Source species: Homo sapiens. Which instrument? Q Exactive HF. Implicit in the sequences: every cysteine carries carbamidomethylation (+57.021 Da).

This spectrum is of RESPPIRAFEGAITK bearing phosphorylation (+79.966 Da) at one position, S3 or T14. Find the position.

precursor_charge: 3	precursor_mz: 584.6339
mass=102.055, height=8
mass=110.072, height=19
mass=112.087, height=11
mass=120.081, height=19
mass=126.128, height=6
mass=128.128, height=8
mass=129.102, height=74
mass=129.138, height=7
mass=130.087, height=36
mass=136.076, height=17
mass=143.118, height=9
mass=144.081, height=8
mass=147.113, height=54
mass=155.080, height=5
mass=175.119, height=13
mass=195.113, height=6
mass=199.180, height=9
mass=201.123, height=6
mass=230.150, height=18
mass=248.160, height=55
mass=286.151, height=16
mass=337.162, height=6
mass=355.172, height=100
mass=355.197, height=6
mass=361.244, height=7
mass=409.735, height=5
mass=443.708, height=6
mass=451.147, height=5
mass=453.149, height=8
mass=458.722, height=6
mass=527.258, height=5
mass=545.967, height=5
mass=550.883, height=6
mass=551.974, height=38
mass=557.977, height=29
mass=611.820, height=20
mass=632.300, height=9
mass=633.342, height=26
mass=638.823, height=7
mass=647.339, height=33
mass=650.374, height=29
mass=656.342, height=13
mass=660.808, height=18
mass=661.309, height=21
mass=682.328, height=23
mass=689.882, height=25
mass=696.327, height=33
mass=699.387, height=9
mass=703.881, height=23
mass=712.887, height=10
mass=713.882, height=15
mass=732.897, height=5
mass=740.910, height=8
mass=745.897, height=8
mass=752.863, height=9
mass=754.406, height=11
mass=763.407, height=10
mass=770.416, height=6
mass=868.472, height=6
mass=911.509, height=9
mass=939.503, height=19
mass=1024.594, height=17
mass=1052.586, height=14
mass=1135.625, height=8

The modification lies on S3, hence RES[Phospho]PPIRAFEGAITK. y2 at 248.160, y12++ at 650.374 and b12++ at 696.327 can be explained by S3 but not by T14.

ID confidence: near certain, 99%
Annotated peaks: 147.11 y1, 248.16 y2, 361.24 y3, 650.37 y12++, 286.15 b2, 453.15 b3, 458.72 b7++, 632.30 b10++, 660.81 b11++, 696.33 b12++, 752.86 b13++, 129.10 y1-H2O, 130.09 y1-NH3, 230.15 y2-H2O, 355.17 b3-H3PO4, 409.74 b7-H3PO4++, 611.82 b11-H3PO4++, 647.34 b12-H3PO4++, 703.88 b13-H3PO4++, 754.41 b14-H3PO4++, 551.97 prec-H3PO4+++, 195.11 int. PP, 102.06 immonium E, 112.09 immonium R-NH3, 120.08 immonium F, 661.31 b11++ M+1